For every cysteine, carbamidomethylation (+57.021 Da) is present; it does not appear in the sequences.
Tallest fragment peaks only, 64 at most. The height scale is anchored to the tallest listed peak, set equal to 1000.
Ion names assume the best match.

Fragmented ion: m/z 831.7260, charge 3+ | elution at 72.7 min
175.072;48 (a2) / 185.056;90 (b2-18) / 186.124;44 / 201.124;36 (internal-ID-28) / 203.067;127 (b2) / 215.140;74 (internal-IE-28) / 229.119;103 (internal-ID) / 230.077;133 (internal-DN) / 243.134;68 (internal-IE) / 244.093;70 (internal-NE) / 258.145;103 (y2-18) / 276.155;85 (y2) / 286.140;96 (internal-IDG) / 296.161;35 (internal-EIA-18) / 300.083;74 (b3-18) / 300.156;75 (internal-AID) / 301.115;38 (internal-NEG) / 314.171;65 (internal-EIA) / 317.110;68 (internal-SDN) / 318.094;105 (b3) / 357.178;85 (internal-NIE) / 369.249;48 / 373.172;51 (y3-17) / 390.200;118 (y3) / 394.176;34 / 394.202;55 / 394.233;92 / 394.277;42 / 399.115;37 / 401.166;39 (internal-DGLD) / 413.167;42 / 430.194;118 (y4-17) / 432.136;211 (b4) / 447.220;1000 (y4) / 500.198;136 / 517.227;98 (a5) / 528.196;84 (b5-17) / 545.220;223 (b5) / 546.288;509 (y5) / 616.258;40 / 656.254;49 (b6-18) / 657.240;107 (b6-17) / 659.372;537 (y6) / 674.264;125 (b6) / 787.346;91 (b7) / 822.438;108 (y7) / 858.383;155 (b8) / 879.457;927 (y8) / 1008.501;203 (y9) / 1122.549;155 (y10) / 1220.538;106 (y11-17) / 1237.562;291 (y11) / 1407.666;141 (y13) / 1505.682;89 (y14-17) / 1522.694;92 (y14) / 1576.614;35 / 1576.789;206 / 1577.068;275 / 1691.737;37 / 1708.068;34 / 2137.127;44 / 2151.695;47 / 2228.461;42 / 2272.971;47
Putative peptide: DSDNIEIAIDGLDNEGYLVGNEK
Conf.: secure
PTMs: none; Molecular formula: C105H165N27O43; Calculated mass: 2492.1555 Da; Mass error: +0.3 ppm; Share of listed intensity explained: 84%; Bonds covered: 19 of 22; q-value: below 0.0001; Order not shown by the fragments: D1-S2, G11-L12, E22-K23

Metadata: This sample is of Schistosoma mansoni origin. Experimental condition: material: esophageal fragment; time: adult, 45 days after mouse infection. Protein cleavage by trypsin.